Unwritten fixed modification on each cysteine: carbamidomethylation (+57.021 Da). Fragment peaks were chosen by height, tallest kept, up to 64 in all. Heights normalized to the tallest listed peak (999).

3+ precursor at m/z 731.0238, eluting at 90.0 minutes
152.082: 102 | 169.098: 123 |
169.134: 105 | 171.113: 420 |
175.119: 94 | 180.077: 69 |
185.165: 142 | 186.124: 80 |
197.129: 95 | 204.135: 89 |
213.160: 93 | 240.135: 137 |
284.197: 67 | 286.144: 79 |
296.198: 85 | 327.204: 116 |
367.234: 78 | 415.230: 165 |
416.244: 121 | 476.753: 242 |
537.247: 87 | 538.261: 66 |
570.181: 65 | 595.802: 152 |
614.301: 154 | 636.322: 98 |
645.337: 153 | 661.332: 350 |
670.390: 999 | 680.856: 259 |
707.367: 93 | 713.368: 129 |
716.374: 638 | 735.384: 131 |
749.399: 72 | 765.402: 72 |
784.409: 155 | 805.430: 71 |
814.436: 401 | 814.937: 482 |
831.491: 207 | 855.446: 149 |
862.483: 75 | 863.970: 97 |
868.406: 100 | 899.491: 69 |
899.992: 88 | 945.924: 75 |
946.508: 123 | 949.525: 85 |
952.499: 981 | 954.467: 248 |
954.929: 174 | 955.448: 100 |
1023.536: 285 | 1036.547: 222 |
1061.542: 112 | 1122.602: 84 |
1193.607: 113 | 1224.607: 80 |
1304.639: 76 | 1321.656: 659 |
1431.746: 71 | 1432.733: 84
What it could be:
1) GLLGDGNNEPYDDFRLPNGK [0.90]
Formula: C95H143N27O33 | Precursor mass error: +7.0 ppm | Share of listed intensity explained: 24% | Cleavages seen: 10 of 19 | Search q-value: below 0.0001 | Observed mass: 2190.050 Da
Fragment matches:
b2 171.113
y2-H2O 186.124
y2 204.135
b3 284.197
y4 415.230
y7++ 416.244
y11++ 661.332
y7 831.491
y15++ 868.406
y17-NH3++ 945.924
y8 946.508
y9 1061.542
y10 1224.607
y11-NH3 1304.639
y11 1321.656

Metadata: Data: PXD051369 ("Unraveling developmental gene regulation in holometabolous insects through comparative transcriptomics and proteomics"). Derived from Bombyx mori. Sample conditions: material: whole animal; time: pupa, day 3 post-pupation; stage: pupa. Proteolysis: trypsin. For these measurements the instrument was Orbitrap Exploris 480 and fragmentation was done by HCD.